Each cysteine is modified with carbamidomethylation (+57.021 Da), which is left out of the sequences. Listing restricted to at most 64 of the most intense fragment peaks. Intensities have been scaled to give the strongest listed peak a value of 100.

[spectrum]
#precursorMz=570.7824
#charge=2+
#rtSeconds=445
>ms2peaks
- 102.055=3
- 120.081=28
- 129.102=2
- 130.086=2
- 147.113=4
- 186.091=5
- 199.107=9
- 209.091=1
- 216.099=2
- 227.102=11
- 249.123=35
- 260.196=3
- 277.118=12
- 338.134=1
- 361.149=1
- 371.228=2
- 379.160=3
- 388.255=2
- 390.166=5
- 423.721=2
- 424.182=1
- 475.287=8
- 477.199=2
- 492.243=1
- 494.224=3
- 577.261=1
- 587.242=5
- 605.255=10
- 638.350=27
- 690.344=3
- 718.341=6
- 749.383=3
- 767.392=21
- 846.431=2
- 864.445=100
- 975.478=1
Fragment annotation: 864.445 = y7, 249.123 = a2, 120.081 = immonium F, 638.350 = y5, 767.392 = y6, 277.118 = b2, 227.102 = int(EP), 605.255 = int(PEYSQ), 199.107 = int(EP-CO), 475.287 = y4, 718.341 = int(PEYSQI), 390.166 = int(PEY), 147.113 = y1, 749.383 = y6-H2O, 260.196 = y2, 379.160 = int(YSQ), 102.055 = immonium E, 846.431 = y7-H2O, 129.102 = y1-H2O, 388.255 = y3, 423.721 = y7-H2O²⁺, 477.199 = int(PEYS), 216.099 = int(SQ), 371.228 = y3-NH3, 130.086 = y1-NH3, 492.243 = int(YSQI), 975.478 = y8-H2O, 209.091 = int(EP-H2O), 361.149 = int(YSQ-H2O)
Rank 1: FEPEYSQIK (near certain, 99%)
Formula: C53H77N11O17
Error: +0.3 ppm
Matched intensity: 94%
Cleavages seen: 7 of 8
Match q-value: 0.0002
Order not fixed by the main ion series: F1-E2

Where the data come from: Protease used: trypsin. Data acquired on Orbitrap Fusion Lumos.